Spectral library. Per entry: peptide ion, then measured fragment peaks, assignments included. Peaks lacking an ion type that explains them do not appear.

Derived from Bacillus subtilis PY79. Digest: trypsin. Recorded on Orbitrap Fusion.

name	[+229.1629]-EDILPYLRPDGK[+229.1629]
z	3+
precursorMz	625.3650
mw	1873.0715
#Peak m/z,RelativeIntensity (%),assignment
136.076,16,imm(Y)
230.171,82,intact tag
359.214,12,b1
376.277,48,y1
433.299,44,y2
474.241,31,b2
548.326,10,y3
559.333,7,a3
587.327,29,b3
645.379,25,y4
700.410,41,b4
960.524,9,b6
1229.717,8,b8
1287.764,8,y9
1441.793,41,b10
1874.083,100,precursor
ID confidence: near certain